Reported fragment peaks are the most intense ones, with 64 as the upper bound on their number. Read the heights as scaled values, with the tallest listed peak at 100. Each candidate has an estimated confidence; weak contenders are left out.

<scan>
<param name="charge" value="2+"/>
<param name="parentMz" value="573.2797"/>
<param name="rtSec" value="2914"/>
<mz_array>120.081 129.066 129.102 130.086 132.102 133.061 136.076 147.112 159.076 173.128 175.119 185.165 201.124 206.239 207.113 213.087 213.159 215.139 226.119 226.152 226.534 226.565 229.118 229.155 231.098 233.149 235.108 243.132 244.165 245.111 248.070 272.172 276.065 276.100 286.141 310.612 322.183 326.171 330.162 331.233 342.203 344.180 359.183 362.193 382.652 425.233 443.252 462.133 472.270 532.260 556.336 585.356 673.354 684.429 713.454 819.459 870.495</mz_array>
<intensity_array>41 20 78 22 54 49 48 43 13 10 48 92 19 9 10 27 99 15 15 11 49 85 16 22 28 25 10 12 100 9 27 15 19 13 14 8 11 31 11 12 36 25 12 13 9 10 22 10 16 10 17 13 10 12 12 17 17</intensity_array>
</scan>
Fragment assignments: 147.11 (y1), 244.17 (y2), 472.27 (y4), 585.36 (y5), 684.43 (y6), 870.50 (y8), 276.07 (b2), 462.13 (b4), 129.10 (y1-H2O), 130.09 (y1-NH3), 248.07 (a2)
Candidate sequences:
#1 DC(cam)GEVILDPK	confident
Mods: carbamidomethylation on C2
Matched intensity: 24%
Bond coverage: 6 of 9
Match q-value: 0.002
Organism: Fervidobacterium changbaicum
Observed mass: 1144.545 Da

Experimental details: The sample comes from Fervidobacterium changbaicum. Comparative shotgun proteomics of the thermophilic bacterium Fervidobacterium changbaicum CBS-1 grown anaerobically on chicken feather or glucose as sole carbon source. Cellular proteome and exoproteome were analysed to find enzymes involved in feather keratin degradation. Conditions of this sample: strain: CBS-1; genome: CP026721. The peptides come from proteins digested with trypsin. The mass spectrometer used for acquisition was Orbitrap Exploris 480.